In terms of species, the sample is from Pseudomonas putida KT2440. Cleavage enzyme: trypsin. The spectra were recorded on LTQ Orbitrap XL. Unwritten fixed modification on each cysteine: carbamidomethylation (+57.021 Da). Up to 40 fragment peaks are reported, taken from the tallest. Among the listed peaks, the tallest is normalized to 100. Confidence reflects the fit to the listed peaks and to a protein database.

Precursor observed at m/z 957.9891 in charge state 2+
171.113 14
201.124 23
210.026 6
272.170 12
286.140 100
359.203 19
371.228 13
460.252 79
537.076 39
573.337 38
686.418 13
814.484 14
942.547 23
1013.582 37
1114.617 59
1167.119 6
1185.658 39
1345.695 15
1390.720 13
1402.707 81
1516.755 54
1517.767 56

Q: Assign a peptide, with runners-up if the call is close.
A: AVDINGCATAQQLLTSRP
Est. probability: 99%
Other contenders: none in contention

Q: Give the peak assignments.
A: b3 286.140, y13 1402.707, y4 460.252, y10 1114.617, y14 isotope 1517.767, y14 1516.755, y11 1185.658, y5 573.337, y9 1013.582, y8 942.547, y3 359.203, y12 1345.695, y7 814.484, b2 171.113, y6 686.418, y2 272.170

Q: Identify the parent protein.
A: Sel1 repeat family protein (PP_2386, Q88KA4), residues 259 to 276.

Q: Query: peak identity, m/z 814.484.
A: Assignment for m/z 814.484: y7, i.e. the last 7 residues (QLLTSRP), charge 1+.

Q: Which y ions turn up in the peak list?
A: y2, y3, y4, y5, y6, y7, y8, y9, y10, y11, y12, y13 and y14.

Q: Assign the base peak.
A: At m/z 286.140: b3, corresponding to the first 3 residues (AVD), charge 1+.